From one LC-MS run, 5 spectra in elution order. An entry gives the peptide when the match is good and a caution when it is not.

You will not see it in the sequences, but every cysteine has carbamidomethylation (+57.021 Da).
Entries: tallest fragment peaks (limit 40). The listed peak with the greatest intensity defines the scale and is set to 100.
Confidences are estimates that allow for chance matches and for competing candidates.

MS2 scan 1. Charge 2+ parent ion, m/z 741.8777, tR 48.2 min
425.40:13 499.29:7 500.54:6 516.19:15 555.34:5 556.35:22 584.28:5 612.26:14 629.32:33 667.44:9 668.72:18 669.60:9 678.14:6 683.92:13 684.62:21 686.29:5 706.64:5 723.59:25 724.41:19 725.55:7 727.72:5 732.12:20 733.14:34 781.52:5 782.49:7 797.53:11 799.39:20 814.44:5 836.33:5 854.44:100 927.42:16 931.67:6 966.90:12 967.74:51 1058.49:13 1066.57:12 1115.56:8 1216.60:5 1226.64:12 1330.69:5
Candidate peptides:
* AGQCVIGLQMGTNK[+6.0201]: firm
Mods: a heavy SILAC label on K14 | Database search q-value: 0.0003 | Protein match: Calponin-2 (Cnn2, Q08093) | Taxon: Mus musculus
Fragment ions: y4 (425.40), y5 (556.35), y7 (797.53), y8 (854.44), y9 (967.74), y10 (1066.57), y11 (1226.64), y12++ (678.14), y13++ (706.64), b5 (516.19), b6 (629.32), b7 (686.29), b8 (799.39), b9 (927.42), b10 (1058.49), b11 (1115.56), b12 (1216.60), b13 (1330.69), y8-H2O (836.33), b5-NH3 (499.29), b6-NH3 (612.26), b8-H2O (781.52), b8-NH3 (782.49), precursor-H2O++ (733.14)

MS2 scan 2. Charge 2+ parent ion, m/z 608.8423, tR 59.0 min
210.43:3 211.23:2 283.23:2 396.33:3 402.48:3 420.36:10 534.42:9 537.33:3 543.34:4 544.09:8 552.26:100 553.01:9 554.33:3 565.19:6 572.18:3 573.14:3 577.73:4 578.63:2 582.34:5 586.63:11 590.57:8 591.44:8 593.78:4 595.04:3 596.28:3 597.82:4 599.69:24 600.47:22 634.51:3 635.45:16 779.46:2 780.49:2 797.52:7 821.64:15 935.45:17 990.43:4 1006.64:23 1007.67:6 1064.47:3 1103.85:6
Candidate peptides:
* IPANWTNPLGK[+6.0201]: firm
Mods: a heavy SILAC label on K11 | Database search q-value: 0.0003
Fragment ions: y4 (420.36), y5 (534.42), y6 (635.45), y7 (821.64), y8 (935.45), y9 (1006.64), y10++ (552.26), b2 (211.23), b4 (396.33), b5 (582.34), b7 (797.52), b7-H2O (779.46), b7-NH3 (780.49), a5 (554.33), precursor-H2O++ (599.69)

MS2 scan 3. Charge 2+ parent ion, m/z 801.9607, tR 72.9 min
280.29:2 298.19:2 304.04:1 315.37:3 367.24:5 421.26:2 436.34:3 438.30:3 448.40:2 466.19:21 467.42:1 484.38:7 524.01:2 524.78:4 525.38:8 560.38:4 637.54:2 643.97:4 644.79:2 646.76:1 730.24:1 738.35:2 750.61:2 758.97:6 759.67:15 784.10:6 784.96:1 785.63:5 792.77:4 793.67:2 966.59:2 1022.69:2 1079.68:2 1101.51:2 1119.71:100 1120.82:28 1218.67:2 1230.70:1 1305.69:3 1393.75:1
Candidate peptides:
* SPISVPGGSALISNLGK[+6.0201]: firm
Mods: a heavy SILAC label on K17 | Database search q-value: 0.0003 | Protein match: Host cell factor 1 (Hcfc1, Q61191) | Taxon: Mus musculus
Fragment ions: y6 (637.54), y7 (750.61), y12 (1119.71), y12++ (560.38), y13 (1218.67), y14 (1305.69), b5 (484.38), b11 (966.59), b12 (1079.68), y12-H2O (1101.51), b3-H2O (280.29), b4-H2O (367.24), b5-H2O (466.19), y12 M+1 (1120.82)

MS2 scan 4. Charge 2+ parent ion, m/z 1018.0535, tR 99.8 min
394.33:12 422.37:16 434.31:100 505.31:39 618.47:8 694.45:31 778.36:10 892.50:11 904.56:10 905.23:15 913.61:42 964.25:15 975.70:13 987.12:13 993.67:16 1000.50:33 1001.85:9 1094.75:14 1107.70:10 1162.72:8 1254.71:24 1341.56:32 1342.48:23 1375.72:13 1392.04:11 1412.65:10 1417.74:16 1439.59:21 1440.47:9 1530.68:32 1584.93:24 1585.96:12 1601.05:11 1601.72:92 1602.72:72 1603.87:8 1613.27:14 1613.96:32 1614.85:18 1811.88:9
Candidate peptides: unknown

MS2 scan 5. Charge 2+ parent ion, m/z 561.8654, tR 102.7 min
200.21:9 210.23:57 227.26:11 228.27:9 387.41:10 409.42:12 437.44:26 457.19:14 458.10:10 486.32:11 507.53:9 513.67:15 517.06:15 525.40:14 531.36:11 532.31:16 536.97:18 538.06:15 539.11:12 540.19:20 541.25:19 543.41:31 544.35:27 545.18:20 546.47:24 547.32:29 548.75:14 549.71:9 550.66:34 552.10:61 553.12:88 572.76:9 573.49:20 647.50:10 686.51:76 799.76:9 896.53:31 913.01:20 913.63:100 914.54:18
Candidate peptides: unassigned

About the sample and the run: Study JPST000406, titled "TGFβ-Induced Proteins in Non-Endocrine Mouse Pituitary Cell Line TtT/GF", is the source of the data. Source species: Mus musculus. TtT/GF cells SILAC-labelled (light Arg/Lys vs 13C6 Arg/Lys); vehicle (light) mixed with TGFβ or SB431542 (heavy) samples; proteins fractionated into about 24 fractions; LC-MS/MS on LTQ Orbitrap. Experimental condition: strain: TtT/GF; material: cultured cells; silac mix: vehicle (light) and SB431542 TGFβ receptor I inhibitor (heavy); fraction: fraction 16. Cleaved with trypsin. Instrument used: LTQ Orbitrap. Fragment m/z values are accurate only to about 0.5.